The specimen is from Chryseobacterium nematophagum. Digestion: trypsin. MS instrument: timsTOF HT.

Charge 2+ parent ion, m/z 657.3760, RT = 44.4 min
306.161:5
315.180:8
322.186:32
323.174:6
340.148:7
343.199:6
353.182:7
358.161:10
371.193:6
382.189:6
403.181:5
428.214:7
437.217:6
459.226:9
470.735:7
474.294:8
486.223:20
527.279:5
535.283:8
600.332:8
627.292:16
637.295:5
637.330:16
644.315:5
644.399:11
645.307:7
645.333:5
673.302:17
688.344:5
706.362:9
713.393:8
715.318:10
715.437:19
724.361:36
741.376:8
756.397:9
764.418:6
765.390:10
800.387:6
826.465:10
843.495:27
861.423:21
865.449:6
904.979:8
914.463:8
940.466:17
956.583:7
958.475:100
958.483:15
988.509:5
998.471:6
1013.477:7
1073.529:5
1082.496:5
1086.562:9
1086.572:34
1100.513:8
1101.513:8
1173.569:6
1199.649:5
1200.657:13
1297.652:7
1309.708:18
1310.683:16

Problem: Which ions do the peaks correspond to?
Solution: y4 at 474.294; y6 at 644.399; y7 at 715.437; y8 at 843.495; y9 at 956.583; y11 at 1200.657; b3 at 358.161; b7 at 741.376; y3-H2O at 343.199; y8-NH3 at 826.465; b3-H2O at 340.148; internal-EIQ-H2O at 353.182; internal-EIQ at 371.193; internal-DEIQ at 486.223

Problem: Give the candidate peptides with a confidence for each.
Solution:
  LDEIQAAVLDVK - high, 99%

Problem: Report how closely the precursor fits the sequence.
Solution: Theoretical m/z 657.3692; mass error +10.4 ppm.

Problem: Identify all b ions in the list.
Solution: b3 and b7.

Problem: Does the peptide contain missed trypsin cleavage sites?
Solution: It has none.

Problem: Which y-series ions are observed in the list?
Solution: y4, y6, y7, y8, y9 and y11.